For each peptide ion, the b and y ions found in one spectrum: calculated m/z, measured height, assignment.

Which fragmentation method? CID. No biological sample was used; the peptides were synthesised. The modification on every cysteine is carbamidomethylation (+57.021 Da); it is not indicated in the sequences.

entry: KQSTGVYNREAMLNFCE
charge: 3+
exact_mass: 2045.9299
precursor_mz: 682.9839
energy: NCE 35
M/Z & I (%) & Ion \\
257.161 & 1 & b_2 \\
308.091 & 22 & y_2 \\
344.193 & 1 & b_3 \\
382.701 & 1 & b_7(2+) \\
445.241 & 1 & b_4 \\
455.159 & 18 & y_3 \\
502.262 & 1 & b_5 \\
517.773 & 4 & b_9(2+) \\
569.202 & 25 & y_4 \\
582.294 & 7 & b_10(2+) \\
585.258 & 1 & y_9(2+) \\
601.330 & 4 & b_6 \\
617.812 & 25 & b_11(2+) \\
642.279 & 1 & y_10(2+) \\
723.811 & 1 & y_11(2+) \\
739.875 & 98 & b_13(2+) \\
764.394 & 1 & b_7 \\
773.345 & 1 & y_12(2+) \\
796.896 & 76 & b_14(2+) \\
813.327 & 6 & y_6 \\
852.379 & 1 & y_14(2+) \\
870.430 & 100 & b_15(2+) \\
878.437 & 1 & b_8 \\
884.364 & 2 & y_7 \\
895.895 & 1 & y_15(2+) \\
950.446 & 88 & b_16(2+) \\
959.925 & 4 & y_16(2+) \\
1013.407 & 1 & y_8 \\
1034.538 & 1 & b_9 \\
1163.580 & 1 & b_10 \\
1169.508 & 1 & y_9 \\
1234.617 & 1 & b_11 \\
1283.551 & 1 & y_10 \\

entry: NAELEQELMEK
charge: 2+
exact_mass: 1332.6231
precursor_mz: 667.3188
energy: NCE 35
M/Z & I (%) & Ion \\
276.155 & 11 & y_2 \\
315.130 & 39 & b_3 \\
325.165 & 2 & y_5(2+) \\
389.194 & 3 & y_6(2+) \\
407.196 & 55 & y_3 \\
428.214 & 26 & b_4 \\
510.258 & 2 & y_8(2+) \\
520.280 & 27 & y_4 \\
557.257 & 23 & b_5 \\
574.779 & 14 & y_9(2+) \\
610.297 & 21 & y_10(2+) \\
649.323 & 98 & y_5 \\
685.315 & 6 & b_6 \\
777.381 & 55 & y_6 \\
814.358 & 17 & b_7 \\
906.424 & 93 & y_7 \\
927.442 & 37 & b_8 \\
1019.508 & 100 & y_8 \\
1058.482 & 20 & b_9 \\
1148.550 & 68 & y_9 \\
1187.525 & 25 & b_10 \\
1219.588 & 1 & y_10 \\

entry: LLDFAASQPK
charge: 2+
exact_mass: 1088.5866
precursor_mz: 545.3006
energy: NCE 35
M/Z & I (%) & Ion \\
227.175 & 20 & b_2 \\
244.166 & 21 & y_2 \\
301.169 & 1 & y_6(2+) \\
342.202 & 19 & b_3 \\
372.224 & 10 & y_3 \\
432.217 & 2 & y_8(2+) \\
459.256 & 26 & y_4 \\
488.759 & 1 & y_9(2+) \\
489.271 & 13 & b_4 \\
530.293 & 36 & y_5 \\
560.308 & 15 & b_5 \\
601.330 & 29 & y_6 \\
631.345 & 19 & b_6 \\
718.377 & 10 & b_7 \\
748.399 & 21 & y_7 \\
846.436 & 27 & b_8 \\
863.426 & 100 & y_8 \\
943.488 & 1 & b_9 \\
976.510 & 4 & y_9 \\

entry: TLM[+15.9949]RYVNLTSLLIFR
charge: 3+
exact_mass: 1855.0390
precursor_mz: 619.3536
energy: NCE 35
M/Z & I (%) & Ion \\
175.119 & 1 & y_1 \\
215.139 & 3 & b_2 \\
218.139 & 7 & y_3(2+) \\
322.187 & 31 & y_2 \\
331.223 & 2 & y_5(2+) \\
341.173 & 9 & b_5(2+) \\
362.174 & 1 & b_3 \\
390.707 & 6 & b_6(2+) \\
425.263 & 10 & y_7(2+) \\
435.271 & 90 & y_3 \\
447.729 & 11 & b_7(2+) \\
481.805 & 7 & y_8(2+) \\
504.271 & 47 & b_8(2+) \\
518.276 & 5 & b_4 \\
548.355 & 100 & y_4 \\
554.795 & 72 & b_9(2+) \\
588.361 & 20 & y_10(2+) \\
598.311 & 45 & b_10(2+) \\
654.853 & 50 & b_11(2+) \\
661.440 & 46 & y_5 \\
681.339 & 5 & b_5 \\
711.395 & 86 & b_12(2+) \\
747.943 & 6 & y_12(2+) \\
748.472 & 74 & y_6 \\
767.937 & 45 & b_13(2+) \\
780.407 & 17 & b_6 \\
821.461 & 71 & y_13(2+) \\
841.471 & 12 & b_14(2+) \\
849.519 & 49 & y_7 \\
878.003 & 2 & y_14(2+) \\
894.450 & 11 & b_7 \\
962.603 & 7 & y_8 \\
1007.534 & 5 & b_8 \\
1076.646 & 8 & y_9 \\
1108.582 & 3 & b_9 \\
1195.614 & 3 & b_10 \\
1308.698 & 1 & b_11 \\
1338.778 & 1 & y_11 \\
1421.782 & 1 & b_12 \\
1494.879 & 1 & y_12 \\

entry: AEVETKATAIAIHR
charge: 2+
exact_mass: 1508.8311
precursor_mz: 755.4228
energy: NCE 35
M/Z & I (%) & Ion \\
300.155 & 6 & b_3 \\
312.178 & 12 & y_2 \\
365.193 & 2 & b_7(2+) \\
391.238 & 1 & y_7(2+) \\
425.262 & 12 & y_3 \\
429.198 & 5 & b_4 \\
451.235 & 1 & b_9(2+) \\
490.804 & 4 & y_9(2+) \\
496.299 & 32 & y_4 \\
507.777 & 1 & b_10(2+) \\
530.246 & 15 & b_5 \\
541.327 & 20 & y_10(2+) \\
543.295 & 2 & b_11(2+) \\
605.849 & 8 & y_11(2+) \\
609.383 & 30 & y_5 \\
655.383 & 54 & y_12(2+) \\
658.341 & 10 & b_6 \\
668.367 & 4 & b_13(2+) \\
680.420 & 32 & y_6 \\
729.378 & 23 & b_7 \\
781.468 & 56 & y_7 \\
830.425 & 8 & b_8 \\
852.505 & 100 & y_8 \\
901.463 & 8 & b_9 \\
980.600 & 24 & y_9 \\
1014.547 & 12 & b_10 \\
1081.648 & 24 & y_10 \\
1085.584 & 11 & b_11 \\
1198.668 & 8 & b_12 \\
1210.690 & 6 & y_11 \\
1309.759 & 2 & y_12 \\
1335.727 & 10 & b_13 \\

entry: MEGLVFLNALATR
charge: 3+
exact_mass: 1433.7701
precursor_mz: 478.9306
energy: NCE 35
M/Z & I (%) & Ion \\
174.106 & 4 & y_3(2+) \\
175.119 & 19 & y_1 \\
230.648 & 7 & y_4(2+) \\
261.090 & 14 & b_2 \\
266.166 & 3 & y_5(2+) \\
276.167 & 2 & y_2 \\
318.112 & 1 & b_3 \\
323.188 & 17 & y_6(2+) \\
347.204 & 98 & y_3 \\
379.730 & 10 & y_7(2+) \\
431.196 & 30 & b_4 \\
453.264 & 26 & y_8(2+) \\
460.288 & 100 & y_4 \\
530.264 & 33 & b_5 \\
531.325 & 55 & y_5 \\
559.340 & 24 & y_10(2+) \\
587.851 & 24 & y_11(2+) \\
645.368 & 30 & y_6 \\
652.372 & 8 & y_12(2+) \\
677.333 & 46 & b_6 \\
758.452 & 1 & y_7 \\
790.417 & 19 & b_7 \\
904.460 & 20 & b_8 \\
905.520 & 8 & y_8 \\
975.497 & 41 & b_9 \\
1088.581 & 2 & b_10 \\

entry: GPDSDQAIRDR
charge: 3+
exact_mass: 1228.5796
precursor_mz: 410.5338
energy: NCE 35
M/Z & I (%) & Ion \\
155.081 & 5 & b_2 \\
175.119 & 2 & y_1 \\
223.627 & 1 & y_3(2+) \\
270.108 & 5 & b_3 \\
280.169 & 1 & y_4(2+) \\
290.146 & 1 & y_2 \\
315.688 & 1 & y_5(2+) \\
357.140 & 1 & b_4 \\
379.717 & 14 & y_6(2+) \\
437.230 & 9 & y_7(2+) \\
446.247 & 1 & y_3 \\
470.728 & 1 & b_9(2+) \\
472.167 & 3 & b_5 \\
480.746 & 32 & y_8(2+) \\
528.241 & 2 & b_10(2+) \\
538.260 & 100 & y_9(2+) \\
586.786 & 1 & y_10(2+) \\
600.226 & 1 & b_6 \\
630.368 & 1 & y_5 \\
671.263 & 1 & b_7 \\
784.347 & 1 & b_8 \\